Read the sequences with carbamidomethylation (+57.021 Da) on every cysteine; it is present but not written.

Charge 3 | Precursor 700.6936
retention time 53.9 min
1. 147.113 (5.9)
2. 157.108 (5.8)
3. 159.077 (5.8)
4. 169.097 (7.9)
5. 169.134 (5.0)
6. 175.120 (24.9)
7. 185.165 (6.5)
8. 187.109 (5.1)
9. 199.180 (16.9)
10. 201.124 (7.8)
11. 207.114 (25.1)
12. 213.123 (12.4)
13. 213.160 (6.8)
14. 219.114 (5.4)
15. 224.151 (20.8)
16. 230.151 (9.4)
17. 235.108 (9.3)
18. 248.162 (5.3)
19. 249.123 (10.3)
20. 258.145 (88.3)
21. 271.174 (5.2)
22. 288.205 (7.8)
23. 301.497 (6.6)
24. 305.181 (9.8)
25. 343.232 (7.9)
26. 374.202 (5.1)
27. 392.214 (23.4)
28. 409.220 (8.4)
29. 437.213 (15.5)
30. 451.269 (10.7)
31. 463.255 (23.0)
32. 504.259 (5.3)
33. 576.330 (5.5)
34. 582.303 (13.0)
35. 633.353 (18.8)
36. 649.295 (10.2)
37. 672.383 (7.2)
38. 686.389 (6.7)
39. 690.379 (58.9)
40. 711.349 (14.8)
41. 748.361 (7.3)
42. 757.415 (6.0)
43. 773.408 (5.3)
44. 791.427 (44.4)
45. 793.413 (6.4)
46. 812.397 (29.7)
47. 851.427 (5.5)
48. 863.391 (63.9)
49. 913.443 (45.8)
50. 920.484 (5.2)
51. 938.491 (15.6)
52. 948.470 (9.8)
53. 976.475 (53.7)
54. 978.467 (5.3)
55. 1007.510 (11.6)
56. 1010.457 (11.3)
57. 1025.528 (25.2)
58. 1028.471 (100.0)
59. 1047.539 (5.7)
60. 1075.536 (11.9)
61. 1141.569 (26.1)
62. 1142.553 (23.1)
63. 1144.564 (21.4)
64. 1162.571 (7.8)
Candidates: {"LADHPDVDLVSFTGGLASGTK": "99%"}
Modifications: none | Matched intensity: 51% | Backbone bonds with an ion: 16 of 20 | Order taken from the database: L1-H4, P5-D6
Ions assigned: 147.113 -> y1 | 248.162 -> y2 | 305.181 -> y3 | 392.214 -> y4 | 463.255 -> y5 | 576.330 -> y6 | 633.353 -> y7 | 690.379 -> y8 | 791.427 -> y9 | 938.491 -> y10 | 1025.528 -> y11 | 437.213 -> b4 | 219.114 -> b4^2+ | 649.295 -> b6 | 748.361 -> b7 | 863.391 -> b8 | 976.475 -> b9 | 1075.536 -> b10 | 1162.571 -> b11 | 230.151 -> y2-H2O | 374.202 -> y4-H2O | 773.408 -> y9-H2O | 920.484 -> y10-H2O | 1007.510 -> y11-H2O | 504.259 -> y11-H2O^2+ | 1144.564 -> b11-H2O | 409.220 -> a4 | 159.077 -> int TG | 169.097 -> int VS-H2O | 185.165 -> int LV-CO | 187.109 -> int VS | 207.114 -> int SF-CO | 213.160 -> int LV | 235.108 -> int SF | 249.123 -> int FT
Probably co-isolated: SGLIDTTEMYLR [z=2] - 175.120 -> y1 | 258.145 -> b3 | 288.205 -> y2 | 451.269 -> y3 | 582.303 -> y4 | 711.349 -> y5 | 812.397 -> y6 | 913.443 -> y7 | 1028.471 -> y8

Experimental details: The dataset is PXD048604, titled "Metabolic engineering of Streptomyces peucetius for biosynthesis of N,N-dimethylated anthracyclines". The specimen is from Streptomyces peucetius subsp. caesius. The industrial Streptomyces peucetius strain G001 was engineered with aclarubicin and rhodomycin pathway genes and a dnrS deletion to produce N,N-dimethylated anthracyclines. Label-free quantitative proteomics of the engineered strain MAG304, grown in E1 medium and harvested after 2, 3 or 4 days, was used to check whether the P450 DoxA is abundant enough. Proteolysis was carried out with trypsin. The peptide ions were fragmented by HCD; the mass spectrometer was Q Exactive HF.